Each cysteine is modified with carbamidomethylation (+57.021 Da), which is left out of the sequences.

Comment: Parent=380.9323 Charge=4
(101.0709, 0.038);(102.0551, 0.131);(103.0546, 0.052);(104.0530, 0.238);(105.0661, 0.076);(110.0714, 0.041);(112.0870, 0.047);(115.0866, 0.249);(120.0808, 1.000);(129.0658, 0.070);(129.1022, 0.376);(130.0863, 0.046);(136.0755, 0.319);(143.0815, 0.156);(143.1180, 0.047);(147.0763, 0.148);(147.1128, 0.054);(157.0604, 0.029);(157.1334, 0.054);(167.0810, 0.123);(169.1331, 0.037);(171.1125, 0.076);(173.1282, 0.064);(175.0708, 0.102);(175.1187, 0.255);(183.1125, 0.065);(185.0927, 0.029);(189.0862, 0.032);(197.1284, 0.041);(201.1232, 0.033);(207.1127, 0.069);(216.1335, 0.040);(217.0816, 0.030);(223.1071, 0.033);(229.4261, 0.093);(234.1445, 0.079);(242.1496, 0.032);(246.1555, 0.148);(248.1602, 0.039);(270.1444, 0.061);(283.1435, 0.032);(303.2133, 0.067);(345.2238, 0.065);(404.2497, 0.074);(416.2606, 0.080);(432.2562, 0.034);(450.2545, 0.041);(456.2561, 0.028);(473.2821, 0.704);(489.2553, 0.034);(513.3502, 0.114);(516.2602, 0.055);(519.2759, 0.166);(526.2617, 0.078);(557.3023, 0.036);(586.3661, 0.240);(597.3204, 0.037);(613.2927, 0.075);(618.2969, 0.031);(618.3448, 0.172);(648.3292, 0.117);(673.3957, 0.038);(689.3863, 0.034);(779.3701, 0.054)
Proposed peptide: FSKYSEMSEEKR, secure, 99%
Elemental formula: C65H101N17O23S
Precursor mass error: +1.6 ppm
Share of listed intensity explained: 35%
Cleavages seen: 7 of 11
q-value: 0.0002
Protein match: U2 snRNP-associated SURP motif-containing protein (U2SURP, O15042)
Location: 830-841
Stretches of unproven order: F1-Y4, S8-E9
Fragment matches: 102.0551 is immonium E; 104.0530 is immonium M; 112.0870 is immonium R-17; 120.0808 is immonium F; 136.0755 is immonium Y; 175.1187 is y1; 207.1127 is a2; 303.2133 is y2; 432.2562 is y3; 526.2617 is b4; 613.2927 is b5; 648.3292 is y5; 779.3701 is y6

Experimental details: Sample from Homo sapiens. The sample: strain: HEK293T; material: cells, streptavidin pull-down of biotinylated proteins; treatment: biotin; dose: 500 µM biotin; time: 3 h biotin labelling; medium: DMEM with 10% fetal bovine serum. Digestion was done with trypsin. Acquisition details: instrument LTQ Orbitrap Velos, fragmentation HCD.